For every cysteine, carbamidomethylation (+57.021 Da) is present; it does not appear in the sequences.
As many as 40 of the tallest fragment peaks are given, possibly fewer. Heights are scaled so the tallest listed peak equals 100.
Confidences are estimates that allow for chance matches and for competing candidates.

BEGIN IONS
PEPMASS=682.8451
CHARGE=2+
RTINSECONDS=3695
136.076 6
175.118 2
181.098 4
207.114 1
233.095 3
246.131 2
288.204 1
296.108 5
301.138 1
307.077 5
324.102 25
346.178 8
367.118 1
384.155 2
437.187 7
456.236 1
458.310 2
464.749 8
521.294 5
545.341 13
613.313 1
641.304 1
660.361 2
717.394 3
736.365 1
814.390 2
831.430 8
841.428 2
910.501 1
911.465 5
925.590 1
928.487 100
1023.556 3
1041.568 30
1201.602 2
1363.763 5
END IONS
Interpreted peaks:
y1	175.118
y2	288.204
y4	458.310
y5	545.341
y6	660.361
y7	717.394
y8	831.430
y9	928.487
y9^2	464.749
y10	1041.568
y10^2	521.294
y11	1201.602
b2	324.102
b3	437.187
y9-NH3	911.465
y9-NH3^2	456.236
y10-H2O	1023.556
a2	296.108
int. PNGD	384.155
Y immonium	136.076
Match: YCLPNGDSGIIR, firm, 99%
Modifications: only the fixed ones | Formula: C58H93N17O19S | Monoisotopic mass: 1363.6554 Da | Precursor error: +14.8 ppm | Share of listed intensity explained: 85% | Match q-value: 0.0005 | Neutral mass: 1363.676 Da

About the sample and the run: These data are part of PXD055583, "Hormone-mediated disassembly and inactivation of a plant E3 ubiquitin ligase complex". The material is from Arabidopsis thaliana. Enzymatic digestion was performed using trypsin. Acquisition was done on TripleTOF 5600.